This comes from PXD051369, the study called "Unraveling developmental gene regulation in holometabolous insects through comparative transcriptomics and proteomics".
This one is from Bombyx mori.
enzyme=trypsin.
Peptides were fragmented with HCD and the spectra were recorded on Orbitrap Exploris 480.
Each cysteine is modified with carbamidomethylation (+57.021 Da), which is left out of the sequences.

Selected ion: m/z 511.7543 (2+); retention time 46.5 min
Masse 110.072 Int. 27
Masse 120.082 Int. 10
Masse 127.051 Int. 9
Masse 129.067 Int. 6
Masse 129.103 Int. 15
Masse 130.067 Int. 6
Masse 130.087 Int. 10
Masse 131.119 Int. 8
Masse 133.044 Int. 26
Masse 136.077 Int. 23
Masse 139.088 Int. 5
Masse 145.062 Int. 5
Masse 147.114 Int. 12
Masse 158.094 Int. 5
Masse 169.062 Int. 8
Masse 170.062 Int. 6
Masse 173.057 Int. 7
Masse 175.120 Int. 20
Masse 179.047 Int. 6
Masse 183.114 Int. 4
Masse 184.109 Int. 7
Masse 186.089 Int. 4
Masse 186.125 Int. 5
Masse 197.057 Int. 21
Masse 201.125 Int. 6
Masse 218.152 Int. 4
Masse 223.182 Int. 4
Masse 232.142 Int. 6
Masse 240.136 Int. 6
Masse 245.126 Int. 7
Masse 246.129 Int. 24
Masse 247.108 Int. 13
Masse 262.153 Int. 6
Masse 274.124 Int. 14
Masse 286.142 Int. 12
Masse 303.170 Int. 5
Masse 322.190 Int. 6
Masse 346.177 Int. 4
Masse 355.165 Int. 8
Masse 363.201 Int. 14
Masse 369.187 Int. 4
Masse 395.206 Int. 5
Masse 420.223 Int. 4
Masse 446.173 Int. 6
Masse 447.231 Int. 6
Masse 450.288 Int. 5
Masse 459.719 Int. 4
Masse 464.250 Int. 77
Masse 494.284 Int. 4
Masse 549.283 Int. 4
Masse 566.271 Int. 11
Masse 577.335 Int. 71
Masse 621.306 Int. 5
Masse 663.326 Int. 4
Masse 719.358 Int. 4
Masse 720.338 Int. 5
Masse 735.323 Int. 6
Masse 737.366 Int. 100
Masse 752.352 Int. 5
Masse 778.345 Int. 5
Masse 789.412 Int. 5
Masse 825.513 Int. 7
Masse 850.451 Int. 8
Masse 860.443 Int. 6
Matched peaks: {"175.120": "y1+", "262.153": "y2+", "363.201": "y3+", "464.250": "y4+", "577.335": "y5+", "737.366": "y6+", "369.187": "y6++", "850.451": "y7+", "173.057": "b2+", "286.142": "b3+", "446.173": "b4+", "158.094": "y1-NH3+", "245.126": "y2-NH3+", "346.177": "y3-NH3+", "719.358": "y6-H2O+", "720.338": "y6-NH3+", "145.062": "a2+", "246.129": "IC-CO internal", "274.124": "IC internal", "133.044": "imm C(cam)"}
Ranking: {"GDICITTSR": "99%"}
Monoisotopic mass: 1021.4862 Da; Precursor error: +7.6 ppm; Bond coverage: 7 of 8; Precursor neutral mass: 1021.494 Da; Termini: one end was not made by the enzyme